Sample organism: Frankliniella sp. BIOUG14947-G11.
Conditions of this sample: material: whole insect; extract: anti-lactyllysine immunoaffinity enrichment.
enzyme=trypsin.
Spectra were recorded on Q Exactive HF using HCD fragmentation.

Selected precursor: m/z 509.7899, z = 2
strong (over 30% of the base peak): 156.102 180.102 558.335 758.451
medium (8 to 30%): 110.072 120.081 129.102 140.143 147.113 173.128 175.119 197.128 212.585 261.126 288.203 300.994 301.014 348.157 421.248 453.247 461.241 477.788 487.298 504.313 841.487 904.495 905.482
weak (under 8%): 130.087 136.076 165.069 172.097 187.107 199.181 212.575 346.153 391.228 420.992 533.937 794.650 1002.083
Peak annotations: 758.451 (y6+); 558.335 (y5+); 477.788 (p-CH4SO++); 453.247 (y7++); 487.298 (y4+); 175.119 (y1+); 841.487 (y7-CH4SO+); 905.482 (y7+); 421.248 (y7-CH4SO++); 261.126 (b2+); 197.128 (b2-CH4SO+); 461.241 (b3+); 288.203 (y2+)
Peptide call: IM(ox)K(lac)AQALR - probable
Formula: C43H79N13O13S | Cleavages seen: 6 of 7 | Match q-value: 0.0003 | Observed mass: 1017.565 Da